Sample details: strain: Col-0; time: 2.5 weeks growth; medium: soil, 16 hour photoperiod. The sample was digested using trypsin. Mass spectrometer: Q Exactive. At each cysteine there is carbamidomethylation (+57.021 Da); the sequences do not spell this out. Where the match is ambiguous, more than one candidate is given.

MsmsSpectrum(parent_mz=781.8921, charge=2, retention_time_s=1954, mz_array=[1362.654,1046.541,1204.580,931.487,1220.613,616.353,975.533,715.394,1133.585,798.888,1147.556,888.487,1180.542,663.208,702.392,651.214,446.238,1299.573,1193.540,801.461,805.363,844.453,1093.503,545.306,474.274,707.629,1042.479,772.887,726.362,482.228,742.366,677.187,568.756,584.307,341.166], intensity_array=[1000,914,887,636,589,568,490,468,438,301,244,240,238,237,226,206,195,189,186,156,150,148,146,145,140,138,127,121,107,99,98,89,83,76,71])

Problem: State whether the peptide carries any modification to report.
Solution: No modification to report.

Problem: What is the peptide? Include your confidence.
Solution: {"SIGTGTDSEVAALGER": "99%"}

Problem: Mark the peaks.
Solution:
  474.274 y4
  545.306 y5
  616.353 y6
  772.887 parent-H2O 2+
  844.453 y8
  931.487 y9
  1147.556 y11
  1204.580 y12
  1362.654 y14

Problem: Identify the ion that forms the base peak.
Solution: m/z 1362.654 represents y14, namely the last 14 residues (GTGTDSEVAALGER), charge 1+.

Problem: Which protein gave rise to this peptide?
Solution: Nucleoporin (At4g31570, F4JSP7), residues 2209 to 2224; number of other genes with the same peptide: 5.

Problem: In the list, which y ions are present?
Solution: y4, y5, y6, y8, y9, y11, y12 and y14.